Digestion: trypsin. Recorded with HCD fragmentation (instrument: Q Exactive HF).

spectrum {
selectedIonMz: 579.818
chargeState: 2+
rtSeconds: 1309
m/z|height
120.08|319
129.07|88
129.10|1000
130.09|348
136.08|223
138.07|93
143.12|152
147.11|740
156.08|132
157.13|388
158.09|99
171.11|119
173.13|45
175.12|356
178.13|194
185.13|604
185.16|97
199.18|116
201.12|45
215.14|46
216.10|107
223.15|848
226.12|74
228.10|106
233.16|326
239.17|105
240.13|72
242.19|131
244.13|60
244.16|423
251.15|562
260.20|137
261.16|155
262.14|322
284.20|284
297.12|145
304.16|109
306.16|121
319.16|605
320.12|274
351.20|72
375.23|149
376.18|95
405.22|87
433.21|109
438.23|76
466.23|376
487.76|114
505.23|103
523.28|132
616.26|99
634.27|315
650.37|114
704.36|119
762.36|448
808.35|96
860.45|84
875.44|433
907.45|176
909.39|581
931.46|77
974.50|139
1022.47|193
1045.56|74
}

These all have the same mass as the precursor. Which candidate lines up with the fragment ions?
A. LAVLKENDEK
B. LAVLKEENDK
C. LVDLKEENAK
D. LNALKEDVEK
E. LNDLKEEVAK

B (LAVLKEENDK). How many b and y ions match? 12 for A, 14 for B, 3 for C, 3 for D and 3 for E.

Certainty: confident
What each peak is: 129.10: y1-H2O | 130.09: y1-NH3 | 147.11: y1 | 157.13: a2 | 185.13: b2 | 244.13: y2-H2O | 262.14: y2 | 284.20: b3 | 376.18: y3 | 438.23: y7^2 | 487.76: y8^2 | 505.23: y4 | 523.28: y9^2 | 616.26: y5-H2O | 634.27: y5 | 762.36: y6 | 875.44: y7 | 974.50: y8 | 1045.56: y9